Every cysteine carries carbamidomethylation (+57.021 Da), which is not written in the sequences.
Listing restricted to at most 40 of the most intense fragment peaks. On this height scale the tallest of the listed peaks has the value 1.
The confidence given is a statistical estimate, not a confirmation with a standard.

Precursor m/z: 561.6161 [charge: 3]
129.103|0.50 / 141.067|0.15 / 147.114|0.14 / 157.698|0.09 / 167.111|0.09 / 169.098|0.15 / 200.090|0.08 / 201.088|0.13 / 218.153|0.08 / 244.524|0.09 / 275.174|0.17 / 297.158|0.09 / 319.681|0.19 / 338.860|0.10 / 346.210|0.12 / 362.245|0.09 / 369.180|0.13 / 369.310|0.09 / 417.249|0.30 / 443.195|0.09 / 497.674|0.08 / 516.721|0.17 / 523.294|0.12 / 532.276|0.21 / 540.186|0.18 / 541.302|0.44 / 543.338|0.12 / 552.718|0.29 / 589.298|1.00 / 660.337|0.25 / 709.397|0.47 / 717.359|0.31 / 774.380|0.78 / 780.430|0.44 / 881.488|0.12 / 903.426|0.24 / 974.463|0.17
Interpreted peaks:
147.114,y1
218.153,y2
275.174,y3
346.210,y4
417.249,y5
532.276,y6
589.298,y7
660.337,y8
717.359,y9
774.380,y10
903.426,y11
974.463,y12
541.302,b5
319.681,b6 2+
709.397,b7
780.430,b8
129.103,y1-H2O
523.294,b5-H2O
169.098,internal-PA
201.088,internal-AE
369.180,internal-EPAA
Call: KSPVEPAAEGGAGDAAGAK (0.99)
Calculated mass: 1681.8271 Da
Error: -0.4 ppm
Bonds covered: 14 of 18
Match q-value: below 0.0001
Protein match: Cleavage and polyadenylation specificity factor subunit 6 (LOC113500207, A0A7E5W943)
Location: 691-709
Measured neutral mass: 1681.826 Da
Order not fixed by the main ion series: K1-E5

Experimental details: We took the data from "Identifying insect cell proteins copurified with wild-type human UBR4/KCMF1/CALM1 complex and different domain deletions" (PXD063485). In terms of species, the sample is from Trichoplusia ni. Sample conditions: strain: High Five cells; material: purified recombinant human UBR4/KCMF1/CALM1 complex with copurified insect proteins; extract: HisTrap affinity and size-exclusion purification. Proteins were cut into peptides with trypsin. Fragmentation was carried out by HCD, with Orbitrap Exploris 480 as the instrument.